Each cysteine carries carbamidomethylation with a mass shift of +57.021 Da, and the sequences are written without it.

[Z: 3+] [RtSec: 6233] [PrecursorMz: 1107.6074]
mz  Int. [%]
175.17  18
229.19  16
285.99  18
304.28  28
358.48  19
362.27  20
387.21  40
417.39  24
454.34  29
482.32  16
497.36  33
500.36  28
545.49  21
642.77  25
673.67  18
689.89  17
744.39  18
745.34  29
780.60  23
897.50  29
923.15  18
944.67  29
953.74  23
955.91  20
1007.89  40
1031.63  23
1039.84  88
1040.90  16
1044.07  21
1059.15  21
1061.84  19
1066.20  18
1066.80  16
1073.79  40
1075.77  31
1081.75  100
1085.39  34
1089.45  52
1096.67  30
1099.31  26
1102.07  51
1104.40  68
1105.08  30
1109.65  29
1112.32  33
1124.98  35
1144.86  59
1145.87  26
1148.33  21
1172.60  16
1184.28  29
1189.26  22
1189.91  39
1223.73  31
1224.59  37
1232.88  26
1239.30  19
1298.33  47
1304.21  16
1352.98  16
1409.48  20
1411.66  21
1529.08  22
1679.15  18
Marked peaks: 175.17: y1 +R, 304.28: y2 +E, 417.39: y3 +L, 545.49: y4 +Q, 673.67: y5 +Q, 744.39: y6 +A, 944.67: y8 +SI, 1073.79: y9 +E, 1144.86: y10 +A, 1529.08: y14, 1411.66: y25++, 387.21: b4, 500.36: b5 +I, 955.91: b9, 1039.84: b19++, 1089.45: b20++ +V, 1124.98: b21++ +A, 1189.26: b22++ +E, 1232.88: b23++ +S, 1239.30: y22-H2O++, 482.32: b5-H2O, 1223.73: b23-H2O++, 1102.07: precursor-H2O+++, 1145.87: y10 isotope
Assignment: ADVTINIVEVRKPEIDATLVAESIAQQLER (high)
PTMs: none
Formula: C144H246N40O49
Monoisotopic mass: 3319.7987 Da
Precursor error: +0.5 ppm
Explained intensity: 40%
Backbone bonds with an ion: 15 of 29
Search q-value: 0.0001
Protein match: Small ribosomal subunit protein uS3 (rpsC, A0A1S1P4Z3)
Residues: 97-126
Taxon: Methylorubrum extorquens
Order taken from the database: A1-T4, N6-E9, V10-D16, A17-L19

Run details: Derived from Methylorubrum extorquens PA1. Sample conditions: strain: PA1; material: bacterial cells. The sample was digested using trypsin. Fragment spectra were generated by HCD and measured on Orbitrap Fusion. Fragment tolerance: 0.5 m/z.